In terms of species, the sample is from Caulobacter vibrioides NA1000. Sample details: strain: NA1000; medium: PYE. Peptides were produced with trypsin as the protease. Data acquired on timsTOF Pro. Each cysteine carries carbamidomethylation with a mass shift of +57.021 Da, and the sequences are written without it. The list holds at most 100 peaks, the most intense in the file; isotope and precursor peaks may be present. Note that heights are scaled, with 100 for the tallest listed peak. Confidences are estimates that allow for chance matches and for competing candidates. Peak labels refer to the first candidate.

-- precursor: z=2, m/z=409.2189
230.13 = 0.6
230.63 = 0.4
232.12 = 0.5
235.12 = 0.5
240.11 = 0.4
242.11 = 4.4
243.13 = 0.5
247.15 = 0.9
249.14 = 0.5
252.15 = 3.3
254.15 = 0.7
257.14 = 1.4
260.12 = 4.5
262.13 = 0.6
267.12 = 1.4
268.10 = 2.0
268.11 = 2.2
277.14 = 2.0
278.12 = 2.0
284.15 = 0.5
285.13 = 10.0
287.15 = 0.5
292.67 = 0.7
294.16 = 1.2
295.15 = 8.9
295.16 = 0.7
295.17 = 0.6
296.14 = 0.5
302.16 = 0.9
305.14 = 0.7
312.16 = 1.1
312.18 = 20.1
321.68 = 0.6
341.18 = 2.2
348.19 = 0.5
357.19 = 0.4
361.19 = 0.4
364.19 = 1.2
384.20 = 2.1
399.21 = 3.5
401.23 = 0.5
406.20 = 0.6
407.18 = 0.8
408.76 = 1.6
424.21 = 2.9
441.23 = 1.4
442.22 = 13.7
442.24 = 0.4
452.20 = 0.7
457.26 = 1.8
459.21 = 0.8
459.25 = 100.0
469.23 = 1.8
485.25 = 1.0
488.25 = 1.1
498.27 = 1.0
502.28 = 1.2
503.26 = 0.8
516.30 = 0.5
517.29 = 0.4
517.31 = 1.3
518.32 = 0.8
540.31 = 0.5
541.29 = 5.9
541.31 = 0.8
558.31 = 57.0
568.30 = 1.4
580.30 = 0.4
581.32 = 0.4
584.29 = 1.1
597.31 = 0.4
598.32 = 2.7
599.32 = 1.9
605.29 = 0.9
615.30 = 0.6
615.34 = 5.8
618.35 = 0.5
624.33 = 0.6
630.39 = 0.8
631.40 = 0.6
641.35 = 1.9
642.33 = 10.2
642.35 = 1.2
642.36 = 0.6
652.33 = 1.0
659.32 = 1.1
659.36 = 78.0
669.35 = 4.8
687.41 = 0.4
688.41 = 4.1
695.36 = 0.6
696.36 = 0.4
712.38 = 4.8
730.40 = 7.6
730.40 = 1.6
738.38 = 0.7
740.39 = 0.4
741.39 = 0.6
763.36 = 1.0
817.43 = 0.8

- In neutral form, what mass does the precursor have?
  (m/z − 1.00728) × 2 = 816.423 Da.

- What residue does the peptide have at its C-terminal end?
  That is arginine (R).

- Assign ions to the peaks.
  [(242.11, "b3-H2O+"), (257.14, "internal-FH-CO"), (260.12, "b3+"), (285.13, "internal-FH"), (294.16, "y2-H2O+"), (295.15, "y2-NH3+"), (312.18, "y2+"), (341.18, "b4-H2O+"), (357.19, "y6-NH3++"), (384.20, "internal-VFH"), (441.23, "y3-H2O+"), (442.22, "y3-NH3+"), (459.25, "y3+"), (485.25, "internal-TVFH"), (488.25, "b5-H2O+"), (540.31, "y4-H2O+"), (541.29, "y4-NH3+"), (558.31, "y4+"), (641.35, "y5-H2O+"), (642.33, "y5-NH3+"), (642.35, "y5-H2O+ iso1"), (659.36, "y5+"), (712.38, "y6-H2O+"), (730.40, "y6+"), (817.43, "parent+")]

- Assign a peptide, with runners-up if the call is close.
  SATVFHR
Match confidence: 99%

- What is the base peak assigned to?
  The m/z 459.25 peak is y3+, meaning the last 3 residues (FHR), charge 1+.